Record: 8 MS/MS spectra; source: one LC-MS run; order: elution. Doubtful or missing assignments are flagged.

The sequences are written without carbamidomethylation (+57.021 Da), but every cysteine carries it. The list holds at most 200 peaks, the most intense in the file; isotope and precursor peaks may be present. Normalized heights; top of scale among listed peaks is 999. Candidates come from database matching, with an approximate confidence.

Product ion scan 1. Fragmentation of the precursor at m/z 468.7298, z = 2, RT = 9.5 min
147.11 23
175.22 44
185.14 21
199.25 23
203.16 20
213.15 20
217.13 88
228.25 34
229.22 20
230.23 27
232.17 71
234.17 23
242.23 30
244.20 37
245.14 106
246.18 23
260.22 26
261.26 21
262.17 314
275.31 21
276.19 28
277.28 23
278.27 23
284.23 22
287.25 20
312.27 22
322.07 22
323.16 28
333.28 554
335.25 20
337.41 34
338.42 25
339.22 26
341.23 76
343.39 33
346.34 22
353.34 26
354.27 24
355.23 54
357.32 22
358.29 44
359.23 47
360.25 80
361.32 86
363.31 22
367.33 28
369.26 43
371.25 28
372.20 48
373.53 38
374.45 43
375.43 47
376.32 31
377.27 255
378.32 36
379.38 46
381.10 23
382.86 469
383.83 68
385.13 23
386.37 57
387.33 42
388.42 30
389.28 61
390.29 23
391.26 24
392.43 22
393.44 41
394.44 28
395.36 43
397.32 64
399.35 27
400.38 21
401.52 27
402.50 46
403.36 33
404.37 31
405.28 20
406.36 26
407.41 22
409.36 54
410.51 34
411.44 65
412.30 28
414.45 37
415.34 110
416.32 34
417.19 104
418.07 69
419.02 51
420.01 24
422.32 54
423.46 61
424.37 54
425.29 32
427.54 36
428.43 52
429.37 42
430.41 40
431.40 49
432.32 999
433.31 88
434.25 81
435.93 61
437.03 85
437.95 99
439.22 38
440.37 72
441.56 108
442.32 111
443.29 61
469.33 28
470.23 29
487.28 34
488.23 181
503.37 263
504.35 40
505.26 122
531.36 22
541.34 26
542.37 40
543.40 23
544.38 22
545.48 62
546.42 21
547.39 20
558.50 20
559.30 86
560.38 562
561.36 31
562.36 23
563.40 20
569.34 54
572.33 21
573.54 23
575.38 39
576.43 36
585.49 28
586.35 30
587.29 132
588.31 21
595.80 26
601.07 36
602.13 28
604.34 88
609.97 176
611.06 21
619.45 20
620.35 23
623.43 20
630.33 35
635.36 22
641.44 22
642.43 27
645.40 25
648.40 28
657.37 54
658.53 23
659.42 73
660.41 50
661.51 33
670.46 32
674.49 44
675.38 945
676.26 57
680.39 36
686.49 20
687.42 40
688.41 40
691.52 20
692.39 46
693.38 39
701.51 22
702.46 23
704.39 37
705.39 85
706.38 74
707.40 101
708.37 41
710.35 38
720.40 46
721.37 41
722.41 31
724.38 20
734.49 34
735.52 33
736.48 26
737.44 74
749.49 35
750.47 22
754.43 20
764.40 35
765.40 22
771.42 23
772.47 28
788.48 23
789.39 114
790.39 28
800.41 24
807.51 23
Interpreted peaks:
y1 +R 175.22
y2 +G 232.17
y3 +T 333.28
y4 +V 432.32
y5 +A 503.37
y6 +G 560.38
y7 +D 675.38
y8 +N 789.39
b2 +FN 262.17
b3 +D 377.27
b4 +G 434.25
b5 +A 505.26
b6 +V 604.34
b7 +T 705.39
y4-NH3 415.34
b2-H2O 244.20
b2-NH3 245.14
b3-H2O 359.23
b3-NH3 360.25
b4-NH3 417.19
b5-NH3 488.23
b6-NH3 587.29
b3 M+1 378.32
y4-NH3 M+1 416.32
y4 M+1 433.31
y5 M+1 504.35
y6 M+1 561.36
b6-NH3 M+1 588.31
y7 M+1 676.26
y8 M+1 790.39
Top candidate: FNDGAVTGR
Certainty: 99%
Formula: C39H61N13O14
Neutral mass: 935.445 Da
Order not shown by the fragments: none

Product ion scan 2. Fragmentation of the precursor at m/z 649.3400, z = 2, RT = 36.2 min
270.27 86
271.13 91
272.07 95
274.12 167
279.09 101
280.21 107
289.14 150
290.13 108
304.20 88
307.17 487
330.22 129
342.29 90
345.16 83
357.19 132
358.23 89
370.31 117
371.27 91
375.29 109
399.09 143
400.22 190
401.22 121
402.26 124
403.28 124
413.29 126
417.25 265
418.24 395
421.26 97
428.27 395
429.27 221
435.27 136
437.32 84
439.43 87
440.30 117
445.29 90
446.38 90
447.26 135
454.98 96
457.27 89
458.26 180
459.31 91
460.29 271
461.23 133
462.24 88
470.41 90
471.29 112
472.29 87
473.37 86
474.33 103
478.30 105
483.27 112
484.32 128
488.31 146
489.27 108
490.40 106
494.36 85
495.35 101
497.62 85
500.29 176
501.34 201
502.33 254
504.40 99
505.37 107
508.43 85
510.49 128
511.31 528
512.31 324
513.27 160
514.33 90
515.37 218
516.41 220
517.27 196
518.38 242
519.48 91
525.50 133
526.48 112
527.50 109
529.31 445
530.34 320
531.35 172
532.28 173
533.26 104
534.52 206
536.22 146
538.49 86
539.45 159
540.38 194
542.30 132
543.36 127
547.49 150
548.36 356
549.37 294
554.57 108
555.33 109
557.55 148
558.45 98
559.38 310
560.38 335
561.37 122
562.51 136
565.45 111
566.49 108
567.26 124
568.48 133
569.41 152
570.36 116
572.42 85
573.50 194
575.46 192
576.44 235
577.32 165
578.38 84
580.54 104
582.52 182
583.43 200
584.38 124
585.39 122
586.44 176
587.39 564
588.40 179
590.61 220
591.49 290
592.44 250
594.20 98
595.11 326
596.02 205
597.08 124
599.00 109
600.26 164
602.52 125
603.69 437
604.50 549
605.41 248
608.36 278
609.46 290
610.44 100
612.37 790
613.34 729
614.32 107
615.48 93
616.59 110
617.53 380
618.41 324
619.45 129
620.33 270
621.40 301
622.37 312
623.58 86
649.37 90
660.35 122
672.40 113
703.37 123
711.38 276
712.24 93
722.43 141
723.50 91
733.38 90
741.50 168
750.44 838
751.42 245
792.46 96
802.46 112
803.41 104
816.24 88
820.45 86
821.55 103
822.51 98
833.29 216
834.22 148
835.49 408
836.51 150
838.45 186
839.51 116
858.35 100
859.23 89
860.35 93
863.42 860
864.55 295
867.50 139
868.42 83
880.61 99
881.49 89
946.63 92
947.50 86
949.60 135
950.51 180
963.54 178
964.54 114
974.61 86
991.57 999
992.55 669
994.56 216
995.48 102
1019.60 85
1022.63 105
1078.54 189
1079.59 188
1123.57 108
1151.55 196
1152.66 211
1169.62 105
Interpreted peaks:
y2 +CK 307.17
y3 +Q 435.27
y4 +L 548.36
y5 +Y 711.38
y8 +PSV 994.56
b2 +RF 304.20
b3 +P 401.22
b4 +S 488.31
b5 +V 587.39
b6 +Y 750.44
b7 +L 863.42
b8 +Q 991.57
b9 +C 1151.55
y2-H2O 289.14
y3-H2O 417.25
b4-NH3 471.29
b6-NH3 733.38
a4 460.29
b5 M+1 588.40
y5 M+1 712.24
b6 M+1 751.42
b7 M+1 864.55
b8 M+1 992.55
y8 M+1 995.48
Top candidate: RFPSVYLQCK
Certainty: 99%
Formula: C59H92N16O15S
Neutral mass: 1296.665 Da
Order not shown by the fragments: R1-F2

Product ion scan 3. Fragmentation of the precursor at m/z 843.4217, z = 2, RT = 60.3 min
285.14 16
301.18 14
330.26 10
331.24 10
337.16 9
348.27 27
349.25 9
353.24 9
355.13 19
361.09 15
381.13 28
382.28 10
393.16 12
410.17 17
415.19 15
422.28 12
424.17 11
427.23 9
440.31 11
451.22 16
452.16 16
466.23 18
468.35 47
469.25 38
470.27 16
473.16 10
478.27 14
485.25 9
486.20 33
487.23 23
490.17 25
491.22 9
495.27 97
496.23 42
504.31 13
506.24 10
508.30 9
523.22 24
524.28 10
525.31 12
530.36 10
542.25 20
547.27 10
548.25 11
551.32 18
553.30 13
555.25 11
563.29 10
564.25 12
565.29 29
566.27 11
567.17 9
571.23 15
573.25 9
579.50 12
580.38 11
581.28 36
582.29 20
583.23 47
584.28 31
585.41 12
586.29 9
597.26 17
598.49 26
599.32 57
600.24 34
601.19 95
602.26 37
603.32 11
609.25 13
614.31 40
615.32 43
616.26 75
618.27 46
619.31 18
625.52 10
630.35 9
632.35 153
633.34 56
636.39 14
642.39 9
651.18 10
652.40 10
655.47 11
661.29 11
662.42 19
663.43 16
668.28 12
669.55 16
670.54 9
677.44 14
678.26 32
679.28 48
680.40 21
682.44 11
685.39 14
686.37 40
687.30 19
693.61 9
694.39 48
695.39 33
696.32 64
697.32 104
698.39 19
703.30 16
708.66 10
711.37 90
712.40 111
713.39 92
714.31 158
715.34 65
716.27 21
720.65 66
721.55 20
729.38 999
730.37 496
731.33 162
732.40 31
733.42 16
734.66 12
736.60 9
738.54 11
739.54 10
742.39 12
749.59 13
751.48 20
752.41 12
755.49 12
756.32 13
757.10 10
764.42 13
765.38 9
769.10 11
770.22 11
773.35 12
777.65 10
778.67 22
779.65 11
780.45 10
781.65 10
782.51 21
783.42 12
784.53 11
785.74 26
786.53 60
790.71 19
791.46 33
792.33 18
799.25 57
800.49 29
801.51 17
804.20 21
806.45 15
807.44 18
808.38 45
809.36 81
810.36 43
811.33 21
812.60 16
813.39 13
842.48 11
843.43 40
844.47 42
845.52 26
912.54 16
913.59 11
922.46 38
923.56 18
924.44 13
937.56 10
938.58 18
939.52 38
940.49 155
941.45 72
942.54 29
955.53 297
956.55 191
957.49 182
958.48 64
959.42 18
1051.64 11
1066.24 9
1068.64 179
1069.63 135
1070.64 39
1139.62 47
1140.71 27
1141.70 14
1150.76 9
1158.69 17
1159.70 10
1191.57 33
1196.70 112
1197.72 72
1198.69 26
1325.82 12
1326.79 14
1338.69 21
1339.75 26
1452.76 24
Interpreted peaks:
y3 +NSK 348.27
y4 +F 495.27
y5 +H 632.35
y6 +P 729.38
y8 +LL 955.53
y9 +L 1068.64
y10 +A 1139.62
y11 +G 1196.70
b4 490.17
b6 +GA 618.27
b7 +L 731.33
b9 +LL 957.49
b11 +PH 1191.57
b12 +F 1338.69
b13 +N 1452.76
y5-H2O 614.31
y5-NH3 615.32
y6-NH3 712.40
b6-NH3 601.19
b7-NH3 714.31
b9-H2O 939.52
b9-NH3 940.49
y6-H2O or y13-H2O²⁺ 711.37
b4 M+1 491.22
y4 M+1 496.23
b6-NH3 M+1 602.26
b6 M+1 619.31
y5 M+1 633.34
b7-NH3 M+1 715.34
y6 M+1 730.37
b7 M+1 732.40
b9-NH3 M+1 941.45
y8 M+1 956.55
b9 M+1 958.48
y9 M+1 1069.63
y10 M+1 1140.71
y11 M+1 1197.72
Top candidate: DMNEGALLLPHFNSK
Certainty: 99%
Formula: C74H116N20O23S
Neutral mass: 1684.829 Da
Order not shown by the fragments: D1-E4, S14-K15

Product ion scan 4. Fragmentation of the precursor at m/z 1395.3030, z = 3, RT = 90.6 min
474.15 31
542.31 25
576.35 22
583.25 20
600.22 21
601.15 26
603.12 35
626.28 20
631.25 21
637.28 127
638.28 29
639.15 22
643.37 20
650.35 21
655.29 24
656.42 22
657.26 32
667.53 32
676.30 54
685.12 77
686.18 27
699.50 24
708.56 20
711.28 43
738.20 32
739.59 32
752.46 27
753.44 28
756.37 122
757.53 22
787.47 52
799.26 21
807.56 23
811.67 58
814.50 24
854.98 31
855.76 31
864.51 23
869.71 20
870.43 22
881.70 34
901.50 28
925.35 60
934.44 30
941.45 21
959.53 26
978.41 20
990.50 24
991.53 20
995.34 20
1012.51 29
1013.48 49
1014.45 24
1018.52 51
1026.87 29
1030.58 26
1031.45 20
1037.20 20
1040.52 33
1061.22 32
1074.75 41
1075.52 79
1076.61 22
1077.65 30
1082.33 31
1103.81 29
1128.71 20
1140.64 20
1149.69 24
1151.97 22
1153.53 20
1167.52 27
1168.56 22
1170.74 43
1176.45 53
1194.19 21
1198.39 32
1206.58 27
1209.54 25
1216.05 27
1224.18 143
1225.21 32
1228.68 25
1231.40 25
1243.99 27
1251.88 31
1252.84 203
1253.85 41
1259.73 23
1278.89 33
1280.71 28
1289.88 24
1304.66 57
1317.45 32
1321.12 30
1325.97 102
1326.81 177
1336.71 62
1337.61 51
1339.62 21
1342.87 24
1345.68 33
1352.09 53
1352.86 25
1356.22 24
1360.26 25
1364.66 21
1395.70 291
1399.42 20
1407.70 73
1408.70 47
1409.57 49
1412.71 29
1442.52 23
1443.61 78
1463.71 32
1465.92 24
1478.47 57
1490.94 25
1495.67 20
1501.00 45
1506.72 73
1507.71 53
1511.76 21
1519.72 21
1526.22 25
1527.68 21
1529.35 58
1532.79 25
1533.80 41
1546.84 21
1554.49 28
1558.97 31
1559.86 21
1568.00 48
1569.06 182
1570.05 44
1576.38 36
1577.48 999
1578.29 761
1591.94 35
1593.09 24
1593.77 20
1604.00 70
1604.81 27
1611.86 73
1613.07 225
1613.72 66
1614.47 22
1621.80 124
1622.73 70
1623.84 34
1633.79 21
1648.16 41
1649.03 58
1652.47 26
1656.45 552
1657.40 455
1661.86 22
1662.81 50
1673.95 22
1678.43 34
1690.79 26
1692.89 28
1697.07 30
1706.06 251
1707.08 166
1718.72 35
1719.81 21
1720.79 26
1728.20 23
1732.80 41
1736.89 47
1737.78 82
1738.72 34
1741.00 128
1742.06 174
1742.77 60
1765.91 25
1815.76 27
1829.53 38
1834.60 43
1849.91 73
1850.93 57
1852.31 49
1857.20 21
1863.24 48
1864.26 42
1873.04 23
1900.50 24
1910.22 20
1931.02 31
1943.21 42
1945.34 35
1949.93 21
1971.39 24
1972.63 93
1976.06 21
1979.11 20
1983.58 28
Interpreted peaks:
y4 637.28
y5 +D 752.46
y8 +GHE 1075.52
y12 1506.72
y13 +D 1621.80
y15 +LD 1849.91
y22²⁺ 1224.18
y23²⁺ +G 1252.84
y24²⁺ +F 1325.97
y29²⁺ 1577.48
y30²⁺ +A 1613.07
y31²⁺ +S 1656.45
y32²⁺ +V 1706.06
y33²⁺ +A 1742.06
b9 959.53
b10 +A 1030.58
b15 1533.80
b17 +FG 1737.78
b20 +PGS 1979.11
b7-NH3 756.37
y29-H2O²⁺ or y29-NH3²⁺ 1569.06
y4 M+1 638.28
b7-NH3 M+1 757.53
b10 M+1 1031.45
y8 M+1 1076.61
y12 M+1 1507.71
y13 M+1 1622.73
b17 M+1 1738.72
y15 M+1 1850.93
Top candidate: QLGCGWAVSAPGN[Deamidated]AYFGPGSGSIVLDDVACTGHEDYLWR
Certainty: 75%
Runners-up: something else - 25%
Neutral mass: 4182.887 Da

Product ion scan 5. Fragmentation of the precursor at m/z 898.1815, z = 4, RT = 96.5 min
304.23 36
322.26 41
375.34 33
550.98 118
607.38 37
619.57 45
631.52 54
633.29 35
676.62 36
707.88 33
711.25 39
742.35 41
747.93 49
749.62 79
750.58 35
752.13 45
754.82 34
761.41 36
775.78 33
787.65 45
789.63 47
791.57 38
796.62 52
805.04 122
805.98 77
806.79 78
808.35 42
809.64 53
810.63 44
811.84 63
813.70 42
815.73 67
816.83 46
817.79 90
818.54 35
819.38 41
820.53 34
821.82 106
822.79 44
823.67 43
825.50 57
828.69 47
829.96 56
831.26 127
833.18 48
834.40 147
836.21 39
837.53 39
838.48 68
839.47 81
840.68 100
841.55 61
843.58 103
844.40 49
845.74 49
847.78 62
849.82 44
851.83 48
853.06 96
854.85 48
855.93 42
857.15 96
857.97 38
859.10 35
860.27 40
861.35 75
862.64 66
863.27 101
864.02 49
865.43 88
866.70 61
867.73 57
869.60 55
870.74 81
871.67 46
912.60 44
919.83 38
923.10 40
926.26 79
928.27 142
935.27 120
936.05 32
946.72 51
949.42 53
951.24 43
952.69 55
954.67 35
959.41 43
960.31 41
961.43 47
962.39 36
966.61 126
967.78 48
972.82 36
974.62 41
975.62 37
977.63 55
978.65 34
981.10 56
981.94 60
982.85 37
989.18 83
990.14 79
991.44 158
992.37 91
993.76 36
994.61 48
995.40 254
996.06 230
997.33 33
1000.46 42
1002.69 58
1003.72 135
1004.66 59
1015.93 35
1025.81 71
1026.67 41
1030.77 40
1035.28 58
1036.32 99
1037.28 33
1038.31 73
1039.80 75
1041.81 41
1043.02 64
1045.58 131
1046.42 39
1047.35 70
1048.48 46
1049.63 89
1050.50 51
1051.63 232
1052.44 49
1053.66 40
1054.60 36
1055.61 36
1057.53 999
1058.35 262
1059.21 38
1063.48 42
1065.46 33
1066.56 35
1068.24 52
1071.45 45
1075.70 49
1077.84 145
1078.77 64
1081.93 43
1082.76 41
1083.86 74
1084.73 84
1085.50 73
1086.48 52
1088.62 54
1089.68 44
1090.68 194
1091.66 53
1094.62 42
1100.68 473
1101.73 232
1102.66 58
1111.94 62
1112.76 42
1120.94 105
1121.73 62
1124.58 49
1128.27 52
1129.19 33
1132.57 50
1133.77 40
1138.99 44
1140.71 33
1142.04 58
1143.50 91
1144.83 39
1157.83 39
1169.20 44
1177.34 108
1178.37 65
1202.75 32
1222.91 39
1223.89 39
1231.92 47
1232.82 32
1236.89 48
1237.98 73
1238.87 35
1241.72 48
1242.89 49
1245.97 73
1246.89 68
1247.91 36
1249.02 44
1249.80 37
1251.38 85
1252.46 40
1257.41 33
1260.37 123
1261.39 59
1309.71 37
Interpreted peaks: no assignments
Top candidate: not identified
Neutral mass: 3588.697 Da

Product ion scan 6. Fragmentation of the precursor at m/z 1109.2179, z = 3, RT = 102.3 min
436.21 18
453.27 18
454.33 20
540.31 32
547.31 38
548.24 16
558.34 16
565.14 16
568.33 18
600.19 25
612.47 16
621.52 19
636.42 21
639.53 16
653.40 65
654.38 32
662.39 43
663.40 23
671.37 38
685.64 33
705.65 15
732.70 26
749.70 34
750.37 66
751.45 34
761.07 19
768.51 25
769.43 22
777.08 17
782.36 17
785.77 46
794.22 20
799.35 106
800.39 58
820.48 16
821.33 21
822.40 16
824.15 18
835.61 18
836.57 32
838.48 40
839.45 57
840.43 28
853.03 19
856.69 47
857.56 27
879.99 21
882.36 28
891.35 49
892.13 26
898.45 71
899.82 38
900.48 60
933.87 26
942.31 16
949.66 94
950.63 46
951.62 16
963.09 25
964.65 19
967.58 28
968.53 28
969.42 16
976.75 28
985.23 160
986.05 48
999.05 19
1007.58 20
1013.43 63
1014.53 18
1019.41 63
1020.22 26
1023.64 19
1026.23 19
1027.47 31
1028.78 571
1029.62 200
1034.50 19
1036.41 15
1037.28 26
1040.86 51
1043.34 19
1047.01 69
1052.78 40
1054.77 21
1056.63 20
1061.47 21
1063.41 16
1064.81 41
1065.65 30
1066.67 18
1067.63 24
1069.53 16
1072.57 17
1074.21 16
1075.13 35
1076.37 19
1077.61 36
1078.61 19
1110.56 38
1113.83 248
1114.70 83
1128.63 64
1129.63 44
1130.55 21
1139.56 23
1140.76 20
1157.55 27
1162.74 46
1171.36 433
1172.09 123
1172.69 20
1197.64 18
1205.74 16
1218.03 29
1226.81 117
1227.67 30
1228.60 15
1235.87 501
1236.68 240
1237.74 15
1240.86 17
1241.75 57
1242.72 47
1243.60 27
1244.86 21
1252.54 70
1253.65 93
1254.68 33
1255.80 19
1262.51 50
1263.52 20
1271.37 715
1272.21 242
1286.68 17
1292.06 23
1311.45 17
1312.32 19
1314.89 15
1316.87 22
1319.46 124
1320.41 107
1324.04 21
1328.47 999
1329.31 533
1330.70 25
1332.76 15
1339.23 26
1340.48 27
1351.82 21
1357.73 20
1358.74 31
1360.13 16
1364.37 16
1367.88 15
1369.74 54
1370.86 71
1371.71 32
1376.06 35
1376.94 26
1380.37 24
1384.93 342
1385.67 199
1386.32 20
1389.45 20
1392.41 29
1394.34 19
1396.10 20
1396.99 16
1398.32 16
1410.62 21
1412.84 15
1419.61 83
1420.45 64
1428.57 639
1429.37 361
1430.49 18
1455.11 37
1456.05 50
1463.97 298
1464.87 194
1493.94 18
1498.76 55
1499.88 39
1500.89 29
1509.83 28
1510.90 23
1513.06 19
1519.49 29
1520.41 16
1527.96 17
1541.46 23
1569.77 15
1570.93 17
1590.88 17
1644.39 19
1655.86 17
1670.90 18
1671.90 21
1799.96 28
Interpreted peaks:
y4 547.31
y6 +HD 799.35
y7 +V 898.45
y8 +E 1027.47
y12 1369.74
y13 +E 1498.76
y17²⁺ 949.66
y19²⁺ +SA 1028.78
y21²⁺ +GI 1113.83
y22²⁺ +D 1171.36
y23²⁺ +Q[Deamidated] 1235.87
y24²⁺ +A 1271.37
y25²⁺ +N 1328.47
y26²⁺ +L 1384.93
y28²⁺ +AS 1463.97
b7 671.37
b12 1157.55
b13-NH3 1253.65
y18²⁺ or b10 985.23
y23-H2O²⁺ or y23-NH3²⁺ 1226.81
y25-H2O²⁺ or y25-NH3²⁺ 1319.46
y27-NH3²⁺ or y27-H2O²⁺ 1419.61
b15 or y27²⁺ 1428.57
y4 M+1 548.24
y6 M+1 800.39
b13-NH3 M+1 1254.68
y13 M+1 1499.88
Top candidate: GLTQASLNAQ[Deamidated]DGISAVQTAEGALTEVHDMLQR
Certainty: 50%
Runners-up: GLTQASLNAQDGISAVQ[Deamidated]TAEGALTEVHDMLQR - 30%; something else - 20%
Neutral mass: 3324.632 Da

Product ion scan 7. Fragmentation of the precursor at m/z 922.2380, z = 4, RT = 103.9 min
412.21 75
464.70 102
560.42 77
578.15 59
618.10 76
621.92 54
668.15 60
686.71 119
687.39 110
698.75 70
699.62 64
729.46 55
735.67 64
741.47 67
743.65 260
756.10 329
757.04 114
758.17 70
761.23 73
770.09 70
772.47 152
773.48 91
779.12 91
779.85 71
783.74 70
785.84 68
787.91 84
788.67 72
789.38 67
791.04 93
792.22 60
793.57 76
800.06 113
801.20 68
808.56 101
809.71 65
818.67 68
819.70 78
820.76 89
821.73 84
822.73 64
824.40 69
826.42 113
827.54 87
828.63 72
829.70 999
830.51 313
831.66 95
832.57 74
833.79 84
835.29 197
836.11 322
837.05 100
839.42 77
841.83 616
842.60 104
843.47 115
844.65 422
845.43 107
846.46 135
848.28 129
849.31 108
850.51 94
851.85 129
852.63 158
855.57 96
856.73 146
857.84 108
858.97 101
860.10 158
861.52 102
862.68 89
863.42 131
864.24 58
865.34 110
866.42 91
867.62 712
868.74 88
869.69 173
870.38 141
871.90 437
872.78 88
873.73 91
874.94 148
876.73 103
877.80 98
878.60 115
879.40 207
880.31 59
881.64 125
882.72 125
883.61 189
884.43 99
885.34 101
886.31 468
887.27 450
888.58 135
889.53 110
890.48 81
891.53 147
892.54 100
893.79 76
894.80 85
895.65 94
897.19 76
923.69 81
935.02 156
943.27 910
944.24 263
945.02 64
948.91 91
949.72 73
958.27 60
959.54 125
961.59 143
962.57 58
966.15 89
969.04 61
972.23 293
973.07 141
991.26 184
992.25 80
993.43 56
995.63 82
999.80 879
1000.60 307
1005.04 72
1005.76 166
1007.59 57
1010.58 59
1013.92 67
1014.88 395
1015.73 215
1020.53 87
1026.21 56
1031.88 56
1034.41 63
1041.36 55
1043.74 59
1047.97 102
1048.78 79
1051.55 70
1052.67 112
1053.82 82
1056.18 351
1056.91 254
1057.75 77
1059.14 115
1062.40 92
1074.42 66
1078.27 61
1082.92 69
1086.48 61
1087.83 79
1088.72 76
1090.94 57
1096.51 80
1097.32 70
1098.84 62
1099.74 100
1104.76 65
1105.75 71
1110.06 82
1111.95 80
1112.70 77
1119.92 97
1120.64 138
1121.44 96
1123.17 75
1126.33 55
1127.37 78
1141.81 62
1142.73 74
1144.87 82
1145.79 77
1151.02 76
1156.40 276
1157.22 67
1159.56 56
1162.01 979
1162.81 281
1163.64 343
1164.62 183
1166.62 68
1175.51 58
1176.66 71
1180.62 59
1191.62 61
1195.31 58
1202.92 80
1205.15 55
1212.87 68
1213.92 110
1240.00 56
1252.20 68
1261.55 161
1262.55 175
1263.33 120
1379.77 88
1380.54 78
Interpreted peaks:
y5 560.42
y7 +PD 772.47
y13²⁺ 756.10
y14²⁺ +F 829.70
y15²⁺ +L 886.31
y16²⁺ +N 943.27
y17²⁺ +L 999.80
y18²⁺ +L 1056.18
y21³⁺ +PWQ 841.83
y30³⁺ 1162.01
b11 1163.64
b15²⁺ 844.65
b18²⁺ +LNL 1014.88
y7 M+1 773.48
b11 M+1 1164.62
Top candidate: TTPVIDGHNDLPWQLLNLFNNQLLRPDADLNK with an M+1 precursor
Certainty: 70%
Runners-up: something else - 30%
Neutral mass: 3684.923 Da (M+1 peak)

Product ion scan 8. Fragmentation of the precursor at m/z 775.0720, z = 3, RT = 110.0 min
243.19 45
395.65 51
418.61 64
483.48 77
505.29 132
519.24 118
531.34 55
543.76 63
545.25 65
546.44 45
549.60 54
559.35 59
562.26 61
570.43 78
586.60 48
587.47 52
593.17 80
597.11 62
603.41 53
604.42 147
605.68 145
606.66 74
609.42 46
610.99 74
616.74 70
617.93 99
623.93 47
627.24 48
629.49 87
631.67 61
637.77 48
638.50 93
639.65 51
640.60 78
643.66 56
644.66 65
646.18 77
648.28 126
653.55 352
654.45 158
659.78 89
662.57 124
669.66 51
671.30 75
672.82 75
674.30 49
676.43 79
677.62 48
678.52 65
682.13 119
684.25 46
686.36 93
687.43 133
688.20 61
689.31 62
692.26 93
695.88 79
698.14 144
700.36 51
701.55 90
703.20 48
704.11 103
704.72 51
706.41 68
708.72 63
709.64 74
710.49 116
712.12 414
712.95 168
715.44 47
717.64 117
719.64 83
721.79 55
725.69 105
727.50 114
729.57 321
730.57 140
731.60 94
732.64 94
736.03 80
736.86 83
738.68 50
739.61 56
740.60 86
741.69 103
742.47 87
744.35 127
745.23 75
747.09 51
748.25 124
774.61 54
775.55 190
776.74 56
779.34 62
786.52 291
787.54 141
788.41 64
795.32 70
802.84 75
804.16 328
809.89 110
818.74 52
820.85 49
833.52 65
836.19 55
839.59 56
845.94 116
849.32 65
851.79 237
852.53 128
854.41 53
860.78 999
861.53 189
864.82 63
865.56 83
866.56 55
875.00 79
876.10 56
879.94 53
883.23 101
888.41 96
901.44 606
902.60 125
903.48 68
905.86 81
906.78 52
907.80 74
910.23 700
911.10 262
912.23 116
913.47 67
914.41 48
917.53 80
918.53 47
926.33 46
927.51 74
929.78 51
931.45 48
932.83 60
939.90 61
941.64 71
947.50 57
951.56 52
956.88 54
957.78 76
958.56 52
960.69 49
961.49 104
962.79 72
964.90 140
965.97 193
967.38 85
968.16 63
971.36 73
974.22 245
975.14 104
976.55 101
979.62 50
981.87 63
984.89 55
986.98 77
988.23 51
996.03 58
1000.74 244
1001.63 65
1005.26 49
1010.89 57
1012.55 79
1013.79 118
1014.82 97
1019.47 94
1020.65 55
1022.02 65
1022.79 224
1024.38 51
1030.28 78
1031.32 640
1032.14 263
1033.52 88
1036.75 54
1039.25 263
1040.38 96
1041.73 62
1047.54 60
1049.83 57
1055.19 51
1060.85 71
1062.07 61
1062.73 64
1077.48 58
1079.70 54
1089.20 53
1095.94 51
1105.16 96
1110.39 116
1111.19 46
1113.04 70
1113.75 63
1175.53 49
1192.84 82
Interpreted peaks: no assignments
Top candidate: no peptide assigned
Neutral mass: 2322.194 Da

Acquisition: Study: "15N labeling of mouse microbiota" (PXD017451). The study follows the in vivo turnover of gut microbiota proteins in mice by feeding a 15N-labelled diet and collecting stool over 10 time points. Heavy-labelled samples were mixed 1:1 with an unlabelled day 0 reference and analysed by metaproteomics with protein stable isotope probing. Recorded for this sample: organism: Mus musculus gut microbiota; material: stool; treatment: 15N-labelled diet; mixture: labelled sample plus unlabelled day 0 reference. The proteins underwent trypsin digestion. Instrument: LTQ Orbitrap Elite, CID. The fragment scans are low resolution (about ±0.5 m/z).